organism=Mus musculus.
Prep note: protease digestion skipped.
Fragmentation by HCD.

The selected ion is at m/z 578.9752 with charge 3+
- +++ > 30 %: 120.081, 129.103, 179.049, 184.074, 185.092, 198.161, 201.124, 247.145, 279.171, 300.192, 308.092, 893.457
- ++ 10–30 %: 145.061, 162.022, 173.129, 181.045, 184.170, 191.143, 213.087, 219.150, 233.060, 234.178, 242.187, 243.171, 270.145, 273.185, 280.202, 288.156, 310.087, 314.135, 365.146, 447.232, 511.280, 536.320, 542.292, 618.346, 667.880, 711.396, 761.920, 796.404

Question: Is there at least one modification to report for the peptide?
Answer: No, nothing to report.

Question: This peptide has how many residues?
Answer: 15 residues in total.

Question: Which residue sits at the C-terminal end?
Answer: Phenylalanine (F)

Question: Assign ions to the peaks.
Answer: y4 at 536.320 | y6 at 796.404 | y7 at 893.457 | y7++ at 447.232 | y8++ at 511.280 | y10++ at 618.346 | y11++ at 667.880 | y12++ at 711.396 | y13++ at 761.920 | b2 at 213.087 | b3 at 314.135 | a2 at 185.092 | int. TSV-H2O at 270.145 | int. TSV at 288.156 | Imm-F at 120.081

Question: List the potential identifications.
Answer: DPTSVTLKPMEIRTF (confident, 99%)

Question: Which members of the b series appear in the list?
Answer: b2 and b3.